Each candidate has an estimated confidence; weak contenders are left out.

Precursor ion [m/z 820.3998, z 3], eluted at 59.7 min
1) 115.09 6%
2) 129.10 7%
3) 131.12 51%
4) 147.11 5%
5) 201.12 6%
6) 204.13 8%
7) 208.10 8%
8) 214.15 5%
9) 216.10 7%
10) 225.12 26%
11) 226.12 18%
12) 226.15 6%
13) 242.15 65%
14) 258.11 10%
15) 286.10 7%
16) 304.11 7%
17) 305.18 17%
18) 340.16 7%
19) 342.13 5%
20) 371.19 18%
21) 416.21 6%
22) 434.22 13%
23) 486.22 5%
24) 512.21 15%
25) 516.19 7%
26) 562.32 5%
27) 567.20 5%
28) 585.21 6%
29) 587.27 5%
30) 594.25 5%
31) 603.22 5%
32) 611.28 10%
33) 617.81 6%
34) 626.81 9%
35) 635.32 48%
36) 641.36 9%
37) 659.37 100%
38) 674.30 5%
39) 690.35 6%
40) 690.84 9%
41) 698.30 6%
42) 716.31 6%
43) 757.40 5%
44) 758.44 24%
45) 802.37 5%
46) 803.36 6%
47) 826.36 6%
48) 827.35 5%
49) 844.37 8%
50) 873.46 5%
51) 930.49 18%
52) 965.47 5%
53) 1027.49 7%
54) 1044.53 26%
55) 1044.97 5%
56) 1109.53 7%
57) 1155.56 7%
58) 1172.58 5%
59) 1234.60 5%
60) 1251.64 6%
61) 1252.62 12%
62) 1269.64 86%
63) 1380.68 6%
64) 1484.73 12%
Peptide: LQETSDTSLSQPQNGDVPKETGK
Assignment confidence: 0.99
Modified residues: none; Formula: C101H167N29O42; Theoretical neutral mass: 2458.1823 Da; Error: -1.9 ppm; Share of listed intensity explained: 80%; Backbone bonds with an ion: 16 of 22; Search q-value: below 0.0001; Protein: ATP-dependent RNA helicase DDX18 (Ddx18, Q8K363); Organism: Mus musculus; Order taken from the database: L1-Q2, T4-D6, T7-L9, S10-Q11
Ion assignments: y1-H2O at 129.10 | y1 at 147.11 | SL internal at 201.12 | y2 at 204.13 | a2 at 214.15 | SQ internal at 216.10 | b2-NH3 at 225.12 | QP internal at 226.12 | PK internal at 226.15 | b2 at 242.15 | QE internal at 258.11 | TSD-H2O internal at 286.10 | TSD internal at 304.11 | y3 at 305.18 | PQN internal at 340.16 | b3 at 371.19 | y4-H2O at 416.21 | y4 at 434.22 | PQNGD internal at 512.21 | y5 at 562.32 | PQNGDV internal at 611.28 | y12-NH3^2+ at 626.81 | y12^2+ at 635.32 | y6-H2O at 641.36 | y6 at 659.37 | b6 at 674.30 | y13-H2O^2+ at 690.35 | y13-NH3^2+ at 690.84 | y7 at 758.44 | b8-H2O at 844.37 | y8 at 873.46 | y9 at 930.49 | y10 at 1044.53 | y21^2+ at 1109.53 | y11-NH3 at 1155.56 | y11 at 1172.58 | y12-H2O at 1251.64 | y12-NH3 at 1252.62 | y12 at 1269.64 | y13-NH3 at 1380.68 | y14 at 1484.73

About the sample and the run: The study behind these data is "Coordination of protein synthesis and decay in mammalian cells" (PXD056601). In terms of species, the sample is from Mus musculus. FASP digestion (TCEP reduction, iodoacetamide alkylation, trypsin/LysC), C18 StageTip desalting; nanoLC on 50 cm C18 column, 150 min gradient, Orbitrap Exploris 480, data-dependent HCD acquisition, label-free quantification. The digestion used trypsin. The instrument in this experiment was Orbitrap Exploris 480; ions were fragmented by HCD.